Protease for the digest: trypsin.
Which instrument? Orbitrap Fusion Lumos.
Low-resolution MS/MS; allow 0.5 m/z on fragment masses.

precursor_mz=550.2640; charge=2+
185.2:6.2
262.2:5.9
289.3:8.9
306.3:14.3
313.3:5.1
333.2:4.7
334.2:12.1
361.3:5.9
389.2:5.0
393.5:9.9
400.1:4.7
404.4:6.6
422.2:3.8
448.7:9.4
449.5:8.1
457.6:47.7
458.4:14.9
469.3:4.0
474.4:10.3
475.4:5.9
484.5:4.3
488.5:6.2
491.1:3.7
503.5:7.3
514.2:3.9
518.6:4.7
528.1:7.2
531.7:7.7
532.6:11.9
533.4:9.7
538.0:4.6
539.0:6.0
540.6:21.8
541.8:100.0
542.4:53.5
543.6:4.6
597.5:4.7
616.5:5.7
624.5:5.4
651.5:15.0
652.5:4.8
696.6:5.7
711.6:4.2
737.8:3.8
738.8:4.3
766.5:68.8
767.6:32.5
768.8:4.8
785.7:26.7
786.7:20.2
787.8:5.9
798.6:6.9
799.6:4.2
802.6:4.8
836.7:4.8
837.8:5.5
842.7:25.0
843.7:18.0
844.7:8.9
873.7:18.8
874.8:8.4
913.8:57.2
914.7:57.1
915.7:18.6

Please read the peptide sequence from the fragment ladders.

For the precursor at m/z 550.2640 in charge state 2+, the neutral mass is 1098.513 Da.

y ladder as read from the C-terminus, with water plus a proton (19.018) as the base:
y? 389.2: +370.2 = an unresolved gap
y? 488.5: +99.3 = V
y? 651.5: +163.0 = Y
y? 766.5: +115.0 = D
y? 913.8: +147.3 = F
MH+ minus the last y ion: 185.7 = W

We read the b series from the N-terminus, starting from a proton (1.007):
b2 334.2: +333.2 = maybe F + W, or M(+15.99) + W; order not shown
b? 711.6: +377.4 = an unresolved gap
Last b -> MH+ - H2O (whole peptide): 369.9 = an unresolved gap

Reading, N- to C-terminus: WFDYV[370.2] (unresolved stretches are given as masses).

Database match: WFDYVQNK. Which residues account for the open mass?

370.2 = QNK (calculated 370.196)
Total: 1098.513 Da calculated, 1098.513 Da from the precursor.

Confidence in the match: high
Identified fragments: 389.2 -> y3 | 488.5 -> y4 | 651.5 -> y5 | 766.5 -> y6 | 913.8 -> y7 | 457.6 -> y7++ | 334.2 -> b2 | 711.6 -> b5 | 306.3 -> a2 | 652.5 -> y5 13C | 767.6 -> y6 13C